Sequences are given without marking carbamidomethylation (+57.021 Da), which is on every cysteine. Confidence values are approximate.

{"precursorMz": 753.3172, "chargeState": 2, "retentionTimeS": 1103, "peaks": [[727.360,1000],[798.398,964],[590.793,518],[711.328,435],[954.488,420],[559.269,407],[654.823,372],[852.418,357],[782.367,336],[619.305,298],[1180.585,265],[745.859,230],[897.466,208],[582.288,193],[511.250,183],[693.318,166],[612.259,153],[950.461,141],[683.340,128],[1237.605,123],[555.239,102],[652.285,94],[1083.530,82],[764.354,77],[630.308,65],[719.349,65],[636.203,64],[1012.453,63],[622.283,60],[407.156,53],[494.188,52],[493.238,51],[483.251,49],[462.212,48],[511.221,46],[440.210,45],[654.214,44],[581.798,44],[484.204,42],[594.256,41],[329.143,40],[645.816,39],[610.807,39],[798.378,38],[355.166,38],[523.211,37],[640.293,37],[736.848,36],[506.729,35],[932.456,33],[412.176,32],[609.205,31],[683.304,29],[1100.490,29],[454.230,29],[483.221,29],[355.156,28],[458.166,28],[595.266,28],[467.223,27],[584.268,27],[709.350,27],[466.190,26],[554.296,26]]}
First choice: SDFGSCPPEEQPR (90%)
Modified residues: only the fixed ones | Calculated monoisotopic mass: 1504.6253 Da | Precursor mass error: -3.6 ppm | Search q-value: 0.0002 | Protein match: Esterase OVCA2 (OVCA2, Q8WZ82) | Taxon: Homo sapiens | Precursor neutral mass: 1504.620 Da | Order not shown by the fragments: S1-D2, F3-G4, P7-R13
Peak assignments:
852.418 → y(7)
1012.453 → y(8)
506.729 → y(8)^2
652.285 → y(11)^2
407.156 → b(4)
494.188 → b(5)
654.214 → b(6)
636.203 → b(6)-H2O
466.190 → a(5)

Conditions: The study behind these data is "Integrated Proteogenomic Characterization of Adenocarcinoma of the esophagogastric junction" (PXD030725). The material is from Homo sapiens. Conditions of this sample: material: esophagogastric junction tissue. The protein sample was treated with trypsin for digestion. MS instrument: autoflex.